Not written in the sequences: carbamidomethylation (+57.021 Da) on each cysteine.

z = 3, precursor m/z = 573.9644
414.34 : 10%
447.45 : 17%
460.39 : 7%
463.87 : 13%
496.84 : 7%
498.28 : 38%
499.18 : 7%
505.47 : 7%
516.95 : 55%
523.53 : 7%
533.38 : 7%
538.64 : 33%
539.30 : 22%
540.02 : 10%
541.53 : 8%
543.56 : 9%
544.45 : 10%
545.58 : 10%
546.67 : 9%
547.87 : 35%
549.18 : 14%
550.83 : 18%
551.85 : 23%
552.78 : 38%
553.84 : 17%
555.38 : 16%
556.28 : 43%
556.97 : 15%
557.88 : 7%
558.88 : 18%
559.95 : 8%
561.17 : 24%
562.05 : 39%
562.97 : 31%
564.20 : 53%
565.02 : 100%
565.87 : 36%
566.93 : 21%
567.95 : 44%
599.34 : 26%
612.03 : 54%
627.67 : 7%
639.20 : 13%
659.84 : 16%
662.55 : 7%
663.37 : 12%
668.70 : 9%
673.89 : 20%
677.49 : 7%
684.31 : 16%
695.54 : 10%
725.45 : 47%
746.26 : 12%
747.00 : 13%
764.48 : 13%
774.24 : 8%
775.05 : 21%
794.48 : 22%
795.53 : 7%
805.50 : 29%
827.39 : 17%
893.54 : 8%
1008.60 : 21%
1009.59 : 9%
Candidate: SGSPAPAEPVDPNRGLR
Est. probability: 80%
Measured neutral mass: 1718.871 Da
Fragment matches:
414.34 : 10% (y7++)
447.45 : 17% (b10++)
460.39 : 7% (unassigned)
463.87 : 13% (y8++)
496.84 : 7% (unassigned)
498.28 : 38% (unassigned)
499.18 : 7% (unassigned)
505.47 : 7% (unassigned)
516.95 : 55% (unassigned)
523.53 : 7% (unassigned)
533.38 : 7% (unassigned)
538.64 : 33% (unassigned)
539.30 : 22% (unassigned)
540.02 : 10% (unassigned)
541.53 : 8% (unassigned)
543.56 : 9% (unassigned)
544.45 : 10% (unassigned)
545.58 : 10% (unassigned)
546.67 : 9% (unassigned)
547.87 : 35% (unassigned)
549.18 : 14% (unassigned)
550.83 : 18% (unassigned)
551.85 : 23% (unassigned)
552.78 : 38% (unassigned)
553.84 : 17% (unassigned)
555.38 : 16% (unassigned)
556.28 : 43% (unassigned)
556.97 : 15% (unassigned)
557.88 : 7% (unassigned)
558.88 : 18% (unassigned)
559.95 : 8% (unassigned)
561.17 : 24% (unassigned)
562.05 : 39% (unassigned)
562.97 : 31% (unassigned)
564.20 : 53% (unassigned)
565.02 : 100% (unassigned)
565.87 : 36% (unassigned)
566.93 : 21% (unassigned)
567.95 : 44% (unassigned)
599.34 : 26% (unassigned)
612.03 : 54% (unassigned)
627.67 : 7% (unassigned)
639.20 : 13% (unassigned)
659.84 : 16% (unassigned)
662.55 : 7% (unassigned)
663.37 : 12% (unassigned)
668.70 : 9% (unassigned)
673.89 : 20% (unassigned)
677.49 : 7% (unassigned)
684.31 : 16% (unassigned)
695.54 : 10% (unassigned)
725.45 : 47% (unassigned)
746.26 : 12% (unassigned)
747.00 : 13% (unassigned)
764.48 : 13% (unassigned)
774.24 : 8% (unassigned)
775.05 : 21% (unassigned)
794.48 : 22% (b9)
795.53 : 7% (b9 iso1)
805.50 : 29% (unassigned)
827.39 : 17% (y7)
893.54 : 8% (b10)
1008.60 : 21% (b11)
1009.59 : 9% (b11 iso1)

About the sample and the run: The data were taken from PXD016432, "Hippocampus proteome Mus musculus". The sample originates from Mus musculus. The proteins underwent trypsin digestion. Acquisition details: instrument Orbitrap Fusion ETD, fragmentation CID. Low-resolution MS/MS; allow 0.5 m/z on fragment masses.